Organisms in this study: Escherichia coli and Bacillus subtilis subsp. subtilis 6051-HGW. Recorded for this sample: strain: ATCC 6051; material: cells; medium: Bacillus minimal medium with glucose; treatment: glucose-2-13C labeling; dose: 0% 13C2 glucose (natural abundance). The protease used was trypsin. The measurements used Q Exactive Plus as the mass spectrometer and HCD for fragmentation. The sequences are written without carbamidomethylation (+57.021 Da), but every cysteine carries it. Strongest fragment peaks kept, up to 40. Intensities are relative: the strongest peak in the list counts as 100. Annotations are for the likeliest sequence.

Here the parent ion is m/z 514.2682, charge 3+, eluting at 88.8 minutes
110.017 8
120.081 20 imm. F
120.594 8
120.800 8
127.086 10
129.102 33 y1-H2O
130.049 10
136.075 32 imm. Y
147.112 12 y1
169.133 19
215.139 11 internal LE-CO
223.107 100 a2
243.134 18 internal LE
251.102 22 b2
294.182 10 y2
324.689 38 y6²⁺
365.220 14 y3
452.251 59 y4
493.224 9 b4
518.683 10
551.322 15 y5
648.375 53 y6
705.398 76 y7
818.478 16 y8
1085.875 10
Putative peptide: SYLETELGPVSAFK (99%)
Elemental formula: C71H109N15O23 | Calculated monoisotopic mass: 1539.7821 Da | Error: +0.5 ppm | Protein match: Putative RNase YutE (yutE, O32126) | Neutral mass: 1539.783 Da | Residues the ladder does not order: S1-Y2, L3-E4, T5-E6